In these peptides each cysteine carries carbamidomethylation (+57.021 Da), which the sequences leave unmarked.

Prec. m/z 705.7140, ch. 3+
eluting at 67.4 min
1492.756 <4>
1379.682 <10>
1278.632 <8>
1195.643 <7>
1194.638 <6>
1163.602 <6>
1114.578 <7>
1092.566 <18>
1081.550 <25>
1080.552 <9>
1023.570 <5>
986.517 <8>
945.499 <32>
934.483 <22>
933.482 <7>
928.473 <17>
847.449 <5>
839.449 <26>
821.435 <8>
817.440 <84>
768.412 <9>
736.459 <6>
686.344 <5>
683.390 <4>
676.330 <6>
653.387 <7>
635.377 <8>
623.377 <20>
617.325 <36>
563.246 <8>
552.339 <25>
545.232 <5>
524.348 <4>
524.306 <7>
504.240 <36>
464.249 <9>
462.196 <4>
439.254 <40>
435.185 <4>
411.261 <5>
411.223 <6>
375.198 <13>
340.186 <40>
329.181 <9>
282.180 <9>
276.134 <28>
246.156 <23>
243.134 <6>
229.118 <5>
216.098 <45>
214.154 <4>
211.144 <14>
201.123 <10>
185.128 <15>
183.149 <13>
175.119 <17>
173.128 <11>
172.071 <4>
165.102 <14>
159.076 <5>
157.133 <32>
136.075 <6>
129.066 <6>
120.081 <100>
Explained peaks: y1 (175.119), y2 (246.156), y3 (375.198), y4 (504.240), y5 (617.325), y7 (817.440), y8 (945.499), y9 (1092.566), y10 (1163.602), y11 (1278.632), y12 (1379.682), y13 (1492.756), b2 (185.128), b3 (282.180), b5 (524.306), b6 (623.377), b7 (736.459), b10 (1023.570), y6-H2O (686.344), y8-NH3 (928.473), y8-H2O++ (464.249), a2 (157.133), int. IS-CO (173.128), int. LP-CO (183.149), int. IS (201.123), int. LP (211.144), int. EV (229.118), int. LE (243.134), int. FQ (276.134), int. QIS (329.181), int. PLE (340.186), int. TN(deam)AF (435.185), int. PLEV (439.254), int. N(deam)AFQ (462.196), int. PLEVI (552.339), int. PLEVIT (653.387), imm. F (120.081)
Interpretation: ALPLEVITN(deam)AFQISLEEAR (prob. 0.50); alternatively ALPLEVLTN(deam)AFQISLEEAR (prob. 0.50)
Leucine and isoleucine cannot be told apart here.
Neutral mass: 2114.120 Da

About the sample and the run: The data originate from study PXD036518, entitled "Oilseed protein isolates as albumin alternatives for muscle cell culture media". Conditions of this sample: organism: Brassica napus; material: rapeseed protein isolate; extract: alkaline extraction, acid precipitation, soluble at pH 7.2, ultrafiltration 3 kDa. The protease used was trypsin. The fragmentation method was HCD, and the measurements were made on Orbitrap Exploris 480.